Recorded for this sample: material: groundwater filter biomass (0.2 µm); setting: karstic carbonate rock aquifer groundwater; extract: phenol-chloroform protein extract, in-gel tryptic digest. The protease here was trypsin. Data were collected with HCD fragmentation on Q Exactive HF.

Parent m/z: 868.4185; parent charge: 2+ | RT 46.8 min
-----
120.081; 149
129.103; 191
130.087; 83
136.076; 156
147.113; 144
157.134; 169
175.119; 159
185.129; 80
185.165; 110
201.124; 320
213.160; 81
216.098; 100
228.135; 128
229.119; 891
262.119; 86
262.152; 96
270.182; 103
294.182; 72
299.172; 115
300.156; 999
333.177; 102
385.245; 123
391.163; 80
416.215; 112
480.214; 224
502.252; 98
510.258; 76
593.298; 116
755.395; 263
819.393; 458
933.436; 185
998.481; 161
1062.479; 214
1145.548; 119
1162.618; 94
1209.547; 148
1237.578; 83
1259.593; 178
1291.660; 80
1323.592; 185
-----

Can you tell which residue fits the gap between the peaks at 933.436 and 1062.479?
That is a gap of 129.043, so it matches glutamate (E) (residue mass 129.043).

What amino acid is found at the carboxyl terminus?
K, that is, lysine.

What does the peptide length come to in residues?
Peptide length = 15 residues.

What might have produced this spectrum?
#1 VEAINFENPEIM(+15.99)GEK, probability 0.99

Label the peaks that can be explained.
y1+	147.113
y3+	333.177
y4+	480.214
y5+	593.298
y7+	819.393
y8+	933.436
y9+	1062.479
y10+	1209.547
y11+	1323.592
b2+	229.119
b3+	300.156
y1-H2O+	129.103
y1-NH3+	130.087
y4-CH4SO+	416.215
y7-CH4SO+	755.395
y9-CH4SO+	998.481
y10-CH4SO+	1145.548
y11-CH4SO+	1259.593
b5-NH3+	510.258
a2+	201.124
int. AI-CO	157.134
int. AI	185.129
int. IN	228.135
int. NF	262.119
int. AIN	299.172
int. NFE	391.163
immonium F	120.081

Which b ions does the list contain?
b2 and b3.

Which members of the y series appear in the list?
y1, y3, y4, y5, y7, y8, y9, y10 and y11.